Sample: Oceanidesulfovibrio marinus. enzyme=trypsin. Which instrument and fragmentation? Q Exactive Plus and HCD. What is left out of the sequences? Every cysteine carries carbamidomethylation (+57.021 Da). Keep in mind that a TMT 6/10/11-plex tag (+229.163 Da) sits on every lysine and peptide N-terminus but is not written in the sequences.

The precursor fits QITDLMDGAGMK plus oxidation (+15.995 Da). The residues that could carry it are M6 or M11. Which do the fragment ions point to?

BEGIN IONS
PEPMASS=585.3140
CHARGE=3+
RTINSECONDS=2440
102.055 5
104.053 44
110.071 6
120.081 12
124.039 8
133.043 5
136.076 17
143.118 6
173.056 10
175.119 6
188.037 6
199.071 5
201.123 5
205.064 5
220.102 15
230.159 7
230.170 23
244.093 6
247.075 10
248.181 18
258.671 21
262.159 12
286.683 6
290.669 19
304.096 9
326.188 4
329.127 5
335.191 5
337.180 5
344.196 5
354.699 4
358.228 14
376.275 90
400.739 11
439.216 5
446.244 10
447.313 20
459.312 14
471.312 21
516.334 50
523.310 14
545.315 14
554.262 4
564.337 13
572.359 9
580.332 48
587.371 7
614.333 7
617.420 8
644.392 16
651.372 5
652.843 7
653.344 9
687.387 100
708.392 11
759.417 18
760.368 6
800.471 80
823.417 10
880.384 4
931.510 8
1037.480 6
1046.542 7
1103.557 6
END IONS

The modification sits at M11, so the peptide is QITDLMDGAGM(ox)K. What is seen for y(3)++ at 290.669, y(2) at 523.310 and y(3) at 580.332 fits M11 and does not fit M6.

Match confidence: 99%
Marked peaks:
y(1) 376.28
y(2) 523.31
y(2)++ 262.16
y(3) 580.33
y(3)++ 290.67
y(4) 651.37
y(4)++ 326.19
y(5) 708.39
y(5)++ 354.70
y(6) 823.42
b(1) 358.23
b(2) 471.31
b(3) 572.36
b(4) 687.39
b(5) 800.47
b(6) 931.51
b(7) 1046.54
b(8) 1103.56
y(2)-CH4SO 459.31
y(2)-CH4SO++ 230.16
y(3)-CH4SO 516.33
y(3)-CH4SO++ 258.67
y(4)-CH4SO 587.37
y(5)-CH4SO 644.39
y(6)-CH4SO 759.42
int. DG 173.06
int. GM(ox) 205.06
int. DGA 244.09
int. MD 247.08
int. MDG 304.10
immonium M 104.05
tag ion 230.17